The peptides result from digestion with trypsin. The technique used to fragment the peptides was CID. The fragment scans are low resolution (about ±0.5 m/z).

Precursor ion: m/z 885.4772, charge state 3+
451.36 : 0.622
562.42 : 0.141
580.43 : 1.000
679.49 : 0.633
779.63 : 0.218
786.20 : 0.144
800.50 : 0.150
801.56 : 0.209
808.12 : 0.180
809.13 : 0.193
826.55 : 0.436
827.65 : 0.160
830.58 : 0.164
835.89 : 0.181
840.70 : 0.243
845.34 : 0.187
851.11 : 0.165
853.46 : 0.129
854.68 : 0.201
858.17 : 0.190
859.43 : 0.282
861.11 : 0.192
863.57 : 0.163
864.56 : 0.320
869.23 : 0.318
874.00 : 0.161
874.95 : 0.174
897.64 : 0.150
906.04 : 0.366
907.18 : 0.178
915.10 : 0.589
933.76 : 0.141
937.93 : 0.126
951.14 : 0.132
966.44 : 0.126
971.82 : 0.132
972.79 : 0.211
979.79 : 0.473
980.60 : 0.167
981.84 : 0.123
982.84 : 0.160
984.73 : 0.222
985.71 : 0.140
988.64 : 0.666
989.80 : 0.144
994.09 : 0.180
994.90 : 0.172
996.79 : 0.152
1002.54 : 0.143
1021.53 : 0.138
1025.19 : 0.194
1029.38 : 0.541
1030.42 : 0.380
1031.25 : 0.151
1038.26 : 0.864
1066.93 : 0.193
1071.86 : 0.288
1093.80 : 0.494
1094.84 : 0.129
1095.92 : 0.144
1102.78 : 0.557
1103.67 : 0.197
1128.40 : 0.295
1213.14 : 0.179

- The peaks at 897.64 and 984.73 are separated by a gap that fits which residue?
  Gap 87.09: serine (S), residue mass 87.03.

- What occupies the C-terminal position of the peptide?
  Lysine, K.

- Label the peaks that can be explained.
  y1 +K[+304.2071] (451.36); y2 +E (580.43); y3 +V (679.49); y4 +F (826.55); y5 +A (897.64); y6 +S (984.73); y16 2+ (1071.86); y17 2+ +L (1128.40); y19 2+ +AV (1213.14); b14 2+ (779.63); b15 2+ +L (835.89); b17 2+ +SA (915.10); b18 2+ +F (988.64); b19 2+ +V (1038.26); b20 2+ +E (1102.78); y2-H2O (562.42); b20-H2O 2+ (1093.80); b17-H2O 2+ or y13 2+ (906.04); y4 isotope (827.65); y6 isotope (985.71)

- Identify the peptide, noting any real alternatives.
  1. TQAVLDQSDVYTHVLSAFVEK[+304.2071] [99%]

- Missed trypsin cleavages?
  No missed cleavages.